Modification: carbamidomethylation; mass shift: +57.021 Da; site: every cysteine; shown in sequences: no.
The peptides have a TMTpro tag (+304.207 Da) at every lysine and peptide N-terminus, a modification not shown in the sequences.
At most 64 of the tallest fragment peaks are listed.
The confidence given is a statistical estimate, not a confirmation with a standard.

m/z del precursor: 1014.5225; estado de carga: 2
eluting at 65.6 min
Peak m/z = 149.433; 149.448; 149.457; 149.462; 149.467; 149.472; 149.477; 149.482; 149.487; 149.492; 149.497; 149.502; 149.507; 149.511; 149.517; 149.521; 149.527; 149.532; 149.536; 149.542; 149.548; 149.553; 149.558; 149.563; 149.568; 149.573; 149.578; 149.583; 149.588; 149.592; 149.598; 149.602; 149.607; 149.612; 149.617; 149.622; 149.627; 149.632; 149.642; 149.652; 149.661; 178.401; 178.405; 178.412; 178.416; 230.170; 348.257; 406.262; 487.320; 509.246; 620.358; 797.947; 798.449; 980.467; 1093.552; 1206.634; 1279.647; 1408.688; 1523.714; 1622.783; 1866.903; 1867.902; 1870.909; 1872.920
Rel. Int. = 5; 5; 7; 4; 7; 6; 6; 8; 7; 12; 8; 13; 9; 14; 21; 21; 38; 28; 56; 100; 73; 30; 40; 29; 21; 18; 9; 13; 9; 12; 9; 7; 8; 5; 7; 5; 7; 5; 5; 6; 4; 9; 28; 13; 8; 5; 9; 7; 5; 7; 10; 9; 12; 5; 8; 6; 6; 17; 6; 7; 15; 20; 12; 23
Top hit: TVDEACLLLAEYNGR
Conf.: 90%
Chemical formula: C81[13C]7H143N21[15N]2O29S
Precursor mass error: -0.7 ppm
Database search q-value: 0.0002
Order not shown by the fragments: A5-C6, L9-E11, Y12-R15
Peak identities:
1408.688	y12
620.358	b3
1093.552	b7
1622.783	y14
509.246	y4
406.262	b1
1279.647	y11
1206.634	b8
1523.714	y13
980.467	b6
487.320	b2-H2O

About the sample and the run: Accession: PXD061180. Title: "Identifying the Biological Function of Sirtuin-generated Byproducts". Sample organism: Homo sapiens. Recorded for this sample: strain: HCT116; material: cell lysate; extract: soluble fraction after 48-58 °C heat gradient; multiplexed treatments: water control, O-acetyl-ADP-ribose, ADP-ribose, nicotinamide, NAD, AMP (1 mM each). Enzyme used for proteolysis: trypsin. Fragmentation by HCD; spectra measured on Orbitrap Fusion Lumos.